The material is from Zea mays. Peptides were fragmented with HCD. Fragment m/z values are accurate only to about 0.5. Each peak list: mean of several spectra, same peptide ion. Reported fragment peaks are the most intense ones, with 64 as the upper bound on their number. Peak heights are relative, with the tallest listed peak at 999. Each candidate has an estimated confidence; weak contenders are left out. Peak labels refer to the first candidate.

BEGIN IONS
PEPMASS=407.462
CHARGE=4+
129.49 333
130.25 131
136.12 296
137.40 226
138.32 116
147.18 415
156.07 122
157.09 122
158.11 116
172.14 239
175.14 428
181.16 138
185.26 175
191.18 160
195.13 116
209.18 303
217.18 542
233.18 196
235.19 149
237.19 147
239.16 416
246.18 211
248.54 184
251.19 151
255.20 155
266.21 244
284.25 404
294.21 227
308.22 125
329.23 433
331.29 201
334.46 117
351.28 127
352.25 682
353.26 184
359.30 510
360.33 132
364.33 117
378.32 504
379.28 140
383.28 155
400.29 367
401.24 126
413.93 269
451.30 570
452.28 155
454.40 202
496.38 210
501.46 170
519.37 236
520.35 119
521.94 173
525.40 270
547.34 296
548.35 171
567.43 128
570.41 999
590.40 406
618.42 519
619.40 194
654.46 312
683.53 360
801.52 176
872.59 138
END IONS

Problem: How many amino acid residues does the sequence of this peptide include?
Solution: The peptide has 15 residues.

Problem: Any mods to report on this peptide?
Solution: No, none to report.

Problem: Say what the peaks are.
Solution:
175.14,y1 +R
246.18,y2 +A
359.30,y3 +L
496.38,y4 +H
567.43,y5 +A
284.25,y5 2+
654.46,y6 +S
801.52,y7 +F
872.59,y8 +A
329.23,b3 +RGD
400.29,b4 +A
547.34,b5 +F
618.42,b6 +A
378.32,b7 2+ +H
413.93,b8 2+ +A
383.28,b4-NH3
521.94,b10-H2O 2+
519.37,a5
360.33,y3 isotope
619.40,b6 isotope

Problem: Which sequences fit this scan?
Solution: RGDAFAHAFSAHLAR (0.99)

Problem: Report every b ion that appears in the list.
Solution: b3, b4, b5, b6, b7 and b8.

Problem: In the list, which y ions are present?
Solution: y1, y2, y3, y4, y5, y6, y7 and y8.